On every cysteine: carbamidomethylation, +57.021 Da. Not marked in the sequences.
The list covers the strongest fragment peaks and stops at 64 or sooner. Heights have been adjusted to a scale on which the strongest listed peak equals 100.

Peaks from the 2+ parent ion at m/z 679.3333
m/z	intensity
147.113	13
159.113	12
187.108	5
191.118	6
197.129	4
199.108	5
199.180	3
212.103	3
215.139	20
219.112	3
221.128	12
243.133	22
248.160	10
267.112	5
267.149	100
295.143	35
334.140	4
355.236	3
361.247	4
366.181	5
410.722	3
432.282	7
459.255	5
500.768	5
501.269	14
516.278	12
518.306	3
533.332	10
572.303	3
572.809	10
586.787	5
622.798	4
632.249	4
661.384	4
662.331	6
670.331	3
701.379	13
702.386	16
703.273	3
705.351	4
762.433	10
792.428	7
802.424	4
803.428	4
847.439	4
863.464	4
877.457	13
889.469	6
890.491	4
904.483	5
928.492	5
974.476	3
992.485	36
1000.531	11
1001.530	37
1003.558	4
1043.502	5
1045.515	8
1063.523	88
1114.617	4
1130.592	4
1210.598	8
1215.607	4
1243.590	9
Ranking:
- FFADDTQTALTK - 99%
Calculated mass: 1356.6561 Da | Precursor error: -3.0 ppm | Organism: Cricetulus griseus | Neutral mass: 1356.652 Da | Residues the ladder does not order: none
Ion assignments:
147.113 → y1
248.160 → y2
361.247 → y3
432.282 → y4
533.332 → y5
661.384 → y6
762.433 → y7
877.457 → y8
992.485 → y9
1063.523 → y10
1210.598 → y11
295.143 → b2
366.181 → b3
974.476 → y9-H2O
1045.515 → y10-H2O
267.149 → a2
670.331 → prec-H2O++
191.118 → internal FA-CO
197.129 → internal LT-H2O
215.139 → internal LT
219.112 → internal FA
334.140 → internal FAD
Probably co-isolated: TFLRPSPEDEAIYGPNTK (3+, m/z 679.01): y4 459.255, y5 516.278, b4 518.306, y7 792.428, y8 863.464, b8 928.492, b11 1243.590

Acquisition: The sample originates from Cricetulus griseus. Sample details: strain: CHO-K1 (monoclonal antibody producing); material: cells; medium: SFM-II; treatment: temperature shift to 31 °C. The enzyme used for digestion was trypsin. Which instrument and fragmentation? Orbitrap Eclipse and HCD.